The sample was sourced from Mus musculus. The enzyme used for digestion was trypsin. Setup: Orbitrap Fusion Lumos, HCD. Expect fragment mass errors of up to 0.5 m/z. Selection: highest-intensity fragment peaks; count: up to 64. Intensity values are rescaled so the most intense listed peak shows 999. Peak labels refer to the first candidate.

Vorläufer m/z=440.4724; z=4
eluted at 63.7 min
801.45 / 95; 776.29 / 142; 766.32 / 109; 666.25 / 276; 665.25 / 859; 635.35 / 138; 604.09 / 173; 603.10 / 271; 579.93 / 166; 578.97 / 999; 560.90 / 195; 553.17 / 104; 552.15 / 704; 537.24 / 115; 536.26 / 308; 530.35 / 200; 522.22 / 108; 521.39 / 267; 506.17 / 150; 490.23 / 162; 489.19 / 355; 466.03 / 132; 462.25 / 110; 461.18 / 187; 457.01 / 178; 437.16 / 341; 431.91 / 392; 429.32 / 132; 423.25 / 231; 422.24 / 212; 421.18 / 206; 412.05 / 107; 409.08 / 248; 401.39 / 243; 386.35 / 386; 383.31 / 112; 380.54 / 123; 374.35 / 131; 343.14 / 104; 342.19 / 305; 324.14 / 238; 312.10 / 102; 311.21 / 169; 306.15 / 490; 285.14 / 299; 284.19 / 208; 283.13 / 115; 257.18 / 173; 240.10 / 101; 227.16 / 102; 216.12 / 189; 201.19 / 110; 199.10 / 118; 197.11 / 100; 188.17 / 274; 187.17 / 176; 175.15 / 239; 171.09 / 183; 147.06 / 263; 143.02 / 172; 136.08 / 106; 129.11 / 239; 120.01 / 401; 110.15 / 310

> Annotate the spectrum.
{"y9^2": 578.97, "immonium F": 120.01, "y9^3": 386.35, "b4": 489.19, "y3": 437.16, "immonium H": 110.15, "y4": 536.26, "b3": 342.19, "b2": 285.14, "b5": 603.10, "y6^2": 401.39, "y1": 175.15, "b3-H2O": 324.14, "y8^2": 530.35, "a2 or y2-NH3": 257.18, "b2^2": 143.02, "y7^2": 466.03, "y4 iso1": 537.24, "immonium Y": 136.08, "y6": 801.45}

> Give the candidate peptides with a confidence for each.
HFGFNPEEHKVYVR (confident, 99%)

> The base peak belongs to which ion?
m/z 578.97 is y9^2: the last 9 residues (PEEHKVYVR), charge 2+.

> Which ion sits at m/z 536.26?
The peak at m/z 536.26 comes from y4, that is, the last 4 residues (VYVR), charge 1+.